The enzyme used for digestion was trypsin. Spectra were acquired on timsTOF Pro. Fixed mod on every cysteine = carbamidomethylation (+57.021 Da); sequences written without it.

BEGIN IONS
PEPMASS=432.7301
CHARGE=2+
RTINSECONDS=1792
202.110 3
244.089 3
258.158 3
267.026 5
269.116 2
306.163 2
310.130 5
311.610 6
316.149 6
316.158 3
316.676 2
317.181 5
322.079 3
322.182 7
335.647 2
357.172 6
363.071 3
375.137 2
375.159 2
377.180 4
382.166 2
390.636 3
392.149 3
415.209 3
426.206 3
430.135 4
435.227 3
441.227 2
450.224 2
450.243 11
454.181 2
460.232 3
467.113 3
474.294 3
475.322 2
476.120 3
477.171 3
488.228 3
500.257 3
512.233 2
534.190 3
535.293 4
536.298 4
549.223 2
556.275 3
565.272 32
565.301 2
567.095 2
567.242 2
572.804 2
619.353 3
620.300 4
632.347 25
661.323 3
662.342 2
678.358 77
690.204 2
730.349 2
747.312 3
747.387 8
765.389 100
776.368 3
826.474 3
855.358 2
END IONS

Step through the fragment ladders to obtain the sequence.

Converting the precursor at m/z 432.7301 (2+) to neutral mass gives 863.446 Da.

y ions: C-terminus first, starting mass water plus a proton (19.018):
y2 322.182: +303.164 = a gap, perhaps F + R
y3 450.243: +128.061 = Q
y4 565.272: +115.029 = D
y5 678.358: +113.086 = L/I
y6 765.389: +87.031 = S
Difference between MH+ and the last y ion: 99.06 = V

The steps fix VSLDQ<gap 303.164>, where a mass stands for residues that they leave open. L is written for L/I.

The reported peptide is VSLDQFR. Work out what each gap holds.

The gap of 303.164 is FR, calculated 303.170.
Calculated mass 863.450 Da; observed 863.446 Da.

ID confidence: almost certain, 99%
Identified fragments: 322.182 y2, 450.243 y3, 565.272 y4, 678.358 y5, 765.389 y6, 661.323 y5-NH3, 747.387 y6-H2O, 316.149 SLD internal